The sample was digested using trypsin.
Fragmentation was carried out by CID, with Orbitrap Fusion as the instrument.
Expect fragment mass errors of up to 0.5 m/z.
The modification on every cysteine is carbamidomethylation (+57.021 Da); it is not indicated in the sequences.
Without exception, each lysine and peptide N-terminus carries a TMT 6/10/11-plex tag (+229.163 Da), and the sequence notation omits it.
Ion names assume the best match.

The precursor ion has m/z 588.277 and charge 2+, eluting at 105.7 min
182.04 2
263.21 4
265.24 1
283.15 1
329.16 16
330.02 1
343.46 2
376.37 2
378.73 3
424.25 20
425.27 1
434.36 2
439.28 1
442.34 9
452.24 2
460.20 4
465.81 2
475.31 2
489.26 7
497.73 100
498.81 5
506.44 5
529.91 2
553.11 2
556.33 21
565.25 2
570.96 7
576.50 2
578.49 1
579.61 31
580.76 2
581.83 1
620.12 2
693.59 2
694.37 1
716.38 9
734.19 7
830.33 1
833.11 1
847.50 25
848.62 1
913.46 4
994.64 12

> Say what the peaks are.
182.04 y1+ +Y, 329.16 y2+ +M[Oxidation], 460.20 y3+ +M, 620.12 y4+ +C, 734.19 y5+ +N, 442.34 b2+ +LV, 556.33 b3+ +N, 716.38 b4+ +C, 847.50 b5+ +M, 994.64 b6+ +M[Oxidation], 424.25 b2-H2O+, 579.61 precursor-H2O++, 425.27 b2-H2O+ isotope, 848.62 b5+ isotope

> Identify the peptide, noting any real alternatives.
1. LVNCMM[Oxidation]Y 99%

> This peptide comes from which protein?
40S ribosomal protein S5-2 (PAPYR_2054, A0ABQ8UT22), residues 61 to 67.